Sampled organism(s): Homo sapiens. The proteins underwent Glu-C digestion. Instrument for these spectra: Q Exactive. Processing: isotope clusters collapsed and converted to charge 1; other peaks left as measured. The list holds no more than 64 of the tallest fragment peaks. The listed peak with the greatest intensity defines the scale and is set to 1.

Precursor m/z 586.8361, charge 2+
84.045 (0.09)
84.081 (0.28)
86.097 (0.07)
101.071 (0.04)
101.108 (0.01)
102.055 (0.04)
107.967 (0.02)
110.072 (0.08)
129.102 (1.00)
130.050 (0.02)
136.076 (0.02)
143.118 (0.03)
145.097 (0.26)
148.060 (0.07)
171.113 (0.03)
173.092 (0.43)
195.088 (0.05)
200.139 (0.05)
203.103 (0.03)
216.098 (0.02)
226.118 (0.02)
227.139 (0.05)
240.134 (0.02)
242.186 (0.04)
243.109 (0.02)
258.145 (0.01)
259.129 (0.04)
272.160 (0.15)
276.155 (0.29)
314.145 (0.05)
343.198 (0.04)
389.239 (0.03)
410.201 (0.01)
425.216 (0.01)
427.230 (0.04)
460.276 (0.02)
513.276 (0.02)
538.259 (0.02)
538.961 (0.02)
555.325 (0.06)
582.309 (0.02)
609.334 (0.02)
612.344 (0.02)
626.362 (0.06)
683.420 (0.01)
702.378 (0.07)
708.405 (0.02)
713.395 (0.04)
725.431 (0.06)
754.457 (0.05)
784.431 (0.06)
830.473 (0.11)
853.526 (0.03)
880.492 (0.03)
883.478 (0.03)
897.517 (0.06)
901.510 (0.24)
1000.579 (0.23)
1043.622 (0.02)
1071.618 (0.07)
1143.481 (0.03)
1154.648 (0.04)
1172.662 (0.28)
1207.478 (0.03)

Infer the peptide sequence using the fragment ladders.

With a charge of 2+, the precursor at m/z 586.8361 amounts to 1171.658 Da as a neutral molecule.

We read the y series from the C-terminus, starting from water plus a proton (19.018):
y1 148.060: +129.042 = E
y2 276.155: +128.095 = K
y3 389.239: +113.084 = L/I
y4 460.276: +71.037 = A
y6 702.378: +242.102 = a gap that may be N + Q (this step gives no order)
y7 830.473: +128.095 = K
y8 901.510: +71.037 = A
y9 1000.579: +99.069 = V
y10 1071.618: +71.039 = A
The whole peptide (MH+) lies 101.05 above the last y ion, matching T

b ions: N-terminus first, starting mass one proton (1.007):
b2 173.092: +172.085 = a gap that may be A + T (this step gives no order)
b3 272.160: +99.068 = V
b4 343.198: +71.038 = A
b? 713.395: +370.197 = an unassigned stretch
b? 784.431: +71.036 = A
b? 897.517: +113.086 = L/I
The last b ion falls 257.14 short of MH+ minus water, which corresponds to a gap that may be E + K, or R + T (this step gives no order)

Sequence with mass gaps: TAVAK[242.102]ALKE. Each L may be isoleucine.

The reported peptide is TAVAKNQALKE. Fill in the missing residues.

Gap 242.102 -> NQ (242.102)
Whole peptide: calculated 1171.656 Da, measured 1171.658.

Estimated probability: 0.99
Assigned peaks: 148.06 (y1) | 276.16 (y2) | 389.24 (y3) | 460.28 (y4) | 702.38 (y6) | 830.47 (y7) | 901.51 (y8) | 1000.58 (y9) | 1071.62 (y10) | 173.09 (b2) | 272.16 (b3) | 343.20 (b4) | 713.40 (b7) | 784.43 (b8) | 897.52 (b9) | 130.05 (y1-H2O) | 258.15 (y2-H2O) | 259.13 (y2-NH3) | 880.49 (b9-NH3) | 145.10 (a2) | 1172.66 (precursor) | 143.12 (AV-CO internal) | 171.11 (AV internal) | 200.14 (AK internal) | 242.19 (LK internal) | 243.11 (NQ internal) | 314.15 (NQA internal) | 427.23 (NQAL internal) | 84.05 (immonium E-H2O) | 84.08 (immonium K-NH3) | 86.10 (immonium L/I) | 101.07 (immonium Q) | 101.11 (immonium K) | 102.06 (immonium E)